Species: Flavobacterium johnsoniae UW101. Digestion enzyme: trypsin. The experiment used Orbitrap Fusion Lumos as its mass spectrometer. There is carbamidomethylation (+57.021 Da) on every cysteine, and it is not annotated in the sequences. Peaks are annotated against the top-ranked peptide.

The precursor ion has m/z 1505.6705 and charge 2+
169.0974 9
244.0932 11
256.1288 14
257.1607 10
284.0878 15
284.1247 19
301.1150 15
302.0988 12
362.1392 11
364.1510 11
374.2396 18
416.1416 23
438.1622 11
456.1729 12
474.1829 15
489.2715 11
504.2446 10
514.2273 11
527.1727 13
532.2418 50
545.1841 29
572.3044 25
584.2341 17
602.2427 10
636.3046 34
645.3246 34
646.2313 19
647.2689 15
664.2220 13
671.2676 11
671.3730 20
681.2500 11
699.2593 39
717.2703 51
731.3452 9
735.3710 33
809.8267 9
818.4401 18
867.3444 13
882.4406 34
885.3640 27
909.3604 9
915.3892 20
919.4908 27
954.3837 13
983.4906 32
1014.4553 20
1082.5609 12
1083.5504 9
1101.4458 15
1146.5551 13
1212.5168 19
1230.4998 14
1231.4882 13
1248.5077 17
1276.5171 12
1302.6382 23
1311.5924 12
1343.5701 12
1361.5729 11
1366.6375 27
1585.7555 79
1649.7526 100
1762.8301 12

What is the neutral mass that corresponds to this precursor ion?
By the relation M = (m/z − 1.00728) × 2, M is 3009.326 Da.

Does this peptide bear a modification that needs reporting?
Yes, the peptide bears oxidation on M23.

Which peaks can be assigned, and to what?
y3 (374.2396); y4 (489.2715); y5 (636.3046); y6 (735.3710); y7 (882.4406); y8 (983.4906); y9 (1146.5551); y11 (1366.6375); y14 (1649.7526); y15 (1762.8301); b5 (474.1829); b6 (602.2427); b7 (717.2703); b9 (885.3640); b12 (1248.5077); b13 (1361.5729); y2-18 (257.1607); y5-64 (572.3044); y6-64 (671.3730); y7-64 (818.4401); y8-64 (919.4908); y9-64 (1082.5609); y11-64 (1302.6382); y14-64 (1585.7555); b3-18 (284.1247); b5-18 (456.1729); b6-18 (584.2341); b7-18 (699.2593); b9-18 (867.3444); b10-18 (954.3837); b11-18 (1101.4458); b12-18 (1230.4998); b12-17 (1231.4882); b13-18 (1343.5701); PA internal (169.0974); DQ internal (244.0932); PAS internal (256.1288); EGD-18 internal (284.0878); GDQ internal (301.1150); EGD internal (302.0988); VM[+15.9949]D internal (362.1392); SFE internal (364.1510); GDQD internal (416.1416); PASFE internal (532.2418); PASFEI internal (645.3246)

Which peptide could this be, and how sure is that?
ATEGDQDPASFEIPADGYYTFVM[+15.9949]DVQK
Conf.: 99%

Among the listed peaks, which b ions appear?
b5, b6, b7, b9, b12 and b13.